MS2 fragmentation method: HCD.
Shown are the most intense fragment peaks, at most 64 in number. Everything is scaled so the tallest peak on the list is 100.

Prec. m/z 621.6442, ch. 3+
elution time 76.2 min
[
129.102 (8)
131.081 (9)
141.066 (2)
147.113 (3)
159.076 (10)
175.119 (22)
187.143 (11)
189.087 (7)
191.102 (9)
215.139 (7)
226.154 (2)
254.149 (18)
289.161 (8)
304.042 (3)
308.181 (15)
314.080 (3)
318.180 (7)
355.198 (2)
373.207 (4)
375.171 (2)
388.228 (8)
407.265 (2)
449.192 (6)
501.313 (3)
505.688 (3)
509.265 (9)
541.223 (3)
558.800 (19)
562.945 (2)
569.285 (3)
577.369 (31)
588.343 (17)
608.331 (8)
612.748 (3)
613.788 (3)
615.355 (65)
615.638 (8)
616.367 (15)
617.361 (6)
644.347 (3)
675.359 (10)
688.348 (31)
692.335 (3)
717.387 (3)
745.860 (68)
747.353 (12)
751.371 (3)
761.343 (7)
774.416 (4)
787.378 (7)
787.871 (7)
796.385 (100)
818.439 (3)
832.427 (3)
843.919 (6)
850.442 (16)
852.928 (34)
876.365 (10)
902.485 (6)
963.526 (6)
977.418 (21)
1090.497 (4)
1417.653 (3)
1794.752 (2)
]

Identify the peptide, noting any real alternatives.
GTLTDC(cam)VVMRDPNTKR (prob. 0.99)

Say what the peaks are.
175.119 y1
615.355 y5
308.181 y5++
509.265 y8++
558.800 y9++
608.331 y10++
688.348 y11++
745.860 y12++
796.385 y13++
852.928 y14++
159.076 b2
373.207 b4
787.378 y13-H2O++
787.871 y13-NH3++
843.919 y14-H2O++
141.066 b2-H2O
254.149 b3-H2O
355.198 b4-H2O
131.081 a2
615.638 precursor-H2O+++
187.143 TL-CO internal
215.139 TL internal

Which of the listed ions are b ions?
b2 and b4.

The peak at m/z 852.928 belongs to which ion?
At m/z 852.928: y14++, corresponding to the last 14 residues (LTDCVVMRDPNTKR), charge 2+.